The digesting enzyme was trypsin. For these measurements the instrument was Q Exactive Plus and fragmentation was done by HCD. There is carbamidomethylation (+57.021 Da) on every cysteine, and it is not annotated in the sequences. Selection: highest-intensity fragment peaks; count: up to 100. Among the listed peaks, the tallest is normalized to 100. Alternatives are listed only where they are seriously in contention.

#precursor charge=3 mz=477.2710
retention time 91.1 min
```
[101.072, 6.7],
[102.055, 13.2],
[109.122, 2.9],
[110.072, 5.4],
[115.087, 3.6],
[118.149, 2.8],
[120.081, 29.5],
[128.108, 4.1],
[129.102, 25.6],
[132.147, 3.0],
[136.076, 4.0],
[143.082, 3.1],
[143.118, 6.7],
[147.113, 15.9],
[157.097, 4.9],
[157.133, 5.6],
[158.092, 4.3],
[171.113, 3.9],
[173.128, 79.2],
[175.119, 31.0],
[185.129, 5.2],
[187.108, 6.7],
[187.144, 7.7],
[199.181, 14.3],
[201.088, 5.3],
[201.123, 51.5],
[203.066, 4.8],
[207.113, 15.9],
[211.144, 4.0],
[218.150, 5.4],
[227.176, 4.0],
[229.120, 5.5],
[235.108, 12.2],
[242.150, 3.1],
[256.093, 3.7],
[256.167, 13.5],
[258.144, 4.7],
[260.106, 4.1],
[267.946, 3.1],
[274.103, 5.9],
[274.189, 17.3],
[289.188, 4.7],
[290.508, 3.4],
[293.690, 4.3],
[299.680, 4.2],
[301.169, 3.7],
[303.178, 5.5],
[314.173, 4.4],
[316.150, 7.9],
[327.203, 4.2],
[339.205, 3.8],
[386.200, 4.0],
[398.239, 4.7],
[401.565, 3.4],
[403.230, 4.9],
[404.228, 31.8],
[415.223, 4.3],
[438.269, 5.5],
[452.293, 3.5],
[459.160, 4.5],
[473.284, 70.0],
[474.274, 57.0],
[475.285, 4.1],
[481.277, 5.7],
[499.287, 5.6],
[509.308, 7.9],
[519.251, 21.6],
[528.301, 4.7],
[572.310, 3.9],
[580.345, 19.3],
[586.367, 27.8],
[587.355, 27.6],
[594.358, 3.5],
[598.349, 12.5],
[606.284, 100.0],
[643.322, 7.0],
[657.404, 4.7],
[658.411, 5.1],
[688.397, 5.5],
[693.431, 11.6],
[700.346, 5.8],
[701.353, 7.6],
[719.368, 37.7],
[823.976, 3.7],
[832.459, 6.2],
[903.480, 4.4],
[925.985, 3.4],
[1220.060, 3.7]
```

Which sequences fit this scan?
#1 TVGVVAALLSDTQR	0.99

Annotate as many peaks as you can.
- 101.072: Q immonium
- 115.087: internal-AA-CO
- 129.102: internal-VG-CO
- 143.082: internal-AA
- 143.118: internal-VA-CO
- 157.097: internal-VG
- 157.133: internal-AL-CO
- 158.092: y1-NH3+
- 171.113: internal-VA
- 173.128: a2+
- 175.119: y1+
- 185.129: internal-AL
- 199.181: internal-LL-CO
- 201.123: b2+
- 203.066: internal-SD
- 227.176: internal-LL
- 242.150: internal-VAA
- 256.167: internal-VGV
- 258.144: b3+
- 303.178: y2+
- 327.203: internal-GVVA
- 339.205: b4-H2O+
- 404.228: y3+
- 438.269: b5-H2O+
- 509.308: b6-H2O+
- 519.251: y4+
- 528.301: y10-H2O++
- 580.345: b7-H2O+
- 598.349: b7+
- 606.284: y5+
- 693.431: b8-H2O+
- 701.353: y6-H2O+
- 719.368: y6+
- 832.459: y7+
- 903.480: y8+
Another precursor seems to contribute: VTDVIDVTIAEVR/3 at m/z 477.27, with y2+ 274.189, b3+ 316.150, y3+ 403.230, y5+ 587.355, y6+ 688.397